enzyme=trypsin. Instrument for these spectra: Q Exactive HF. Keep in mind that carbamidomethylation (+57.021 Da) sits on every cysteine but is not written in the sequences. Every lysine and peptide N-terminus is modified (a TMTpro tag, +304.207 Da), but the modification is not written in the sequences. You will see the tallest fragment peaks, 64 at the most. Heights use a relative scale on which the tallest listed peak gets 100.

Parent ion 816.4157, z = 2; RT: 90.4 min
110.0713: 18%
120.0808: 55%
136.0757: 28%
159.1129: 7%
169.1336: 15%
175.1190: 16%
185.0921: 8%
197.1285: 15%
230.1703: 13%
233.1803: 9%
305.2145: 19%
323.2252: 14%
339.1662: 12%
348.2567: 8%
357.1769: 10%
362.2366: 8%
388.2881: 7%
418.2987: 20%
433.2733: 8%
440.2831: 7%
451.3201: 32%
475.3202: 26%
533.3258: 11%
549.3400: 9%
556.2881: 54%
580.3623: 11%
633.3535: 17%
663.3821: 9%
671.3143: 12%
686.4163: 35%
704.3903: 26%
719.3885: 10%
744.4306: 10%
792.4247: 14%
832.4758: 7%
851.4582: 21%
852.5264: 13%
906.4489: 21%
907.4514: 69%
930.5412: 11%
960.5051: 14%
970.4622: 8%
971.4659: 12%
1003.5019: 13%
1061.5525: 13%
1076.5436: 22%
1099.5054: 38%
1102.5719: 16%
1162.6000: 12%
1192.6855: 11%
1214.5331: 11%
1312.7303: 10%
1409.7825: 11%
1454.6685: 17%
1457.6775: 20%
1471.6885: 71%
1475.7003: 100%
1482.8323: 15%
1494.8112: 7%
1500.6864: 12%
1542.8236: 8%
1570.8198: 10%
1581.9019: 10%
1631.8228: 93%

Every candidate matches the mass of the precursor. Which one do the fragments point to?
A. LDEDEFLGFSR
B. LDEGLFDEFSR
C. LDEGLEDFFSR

(C)

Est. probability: 99%
Peak labels: 120.08 immonium F | 175.12 y1 | 305.21 tag ion | 418.30 b1 | 533.33 b2 | 556.29 y4 | 671.31 y5 | 719.39 b4 | 832.48 b5 | 970.46 y8 | 1076.54 b7 | 1099.51 y9 | 1214.53 y10 | 1631.82 precursor